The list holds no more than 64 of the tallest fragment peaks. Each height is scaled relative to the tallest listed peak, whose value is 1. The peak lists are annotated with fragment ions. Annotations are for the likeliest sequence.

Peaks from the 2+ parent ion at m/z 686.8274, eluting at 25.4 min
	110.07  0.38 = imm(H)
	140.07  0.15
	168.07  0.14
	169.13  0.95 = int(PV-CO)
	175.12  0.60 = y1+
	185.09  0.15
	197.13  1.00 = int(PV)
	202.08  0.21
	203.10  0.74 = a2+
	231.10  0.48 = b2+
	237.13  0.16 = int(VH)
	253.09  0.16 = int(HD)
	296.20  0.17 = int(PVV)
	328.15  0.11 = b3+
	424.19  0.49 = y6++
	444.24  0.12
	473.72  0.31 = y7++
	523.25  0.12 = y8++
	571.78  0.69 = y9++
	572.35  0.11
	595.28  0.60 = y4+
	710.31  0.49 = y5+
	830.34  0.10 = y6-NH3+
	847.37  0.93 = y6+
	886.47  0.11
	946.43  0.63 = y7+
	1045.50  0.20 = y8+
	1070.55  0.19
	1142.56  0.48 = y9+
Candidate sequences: {"TEPVVHDYQER": 0.99}
Modified residues: none | Mass error: -1.2 ppm | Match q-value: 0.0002 | Neutral mass: 1371.640 Da

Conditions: Source organism: Synechococcus elongatus PCC 7942 = FACHB-805. Conditions of this sample: strain: PCC 7942; material: isolated thylakoid membranes; genotype: wild type; medium: BG11; treatment: growth light (40 µmol photons m-2 s-1); time: 14 days. For digestion, trypsin was used. Mass spectrometer used: Q Exactive.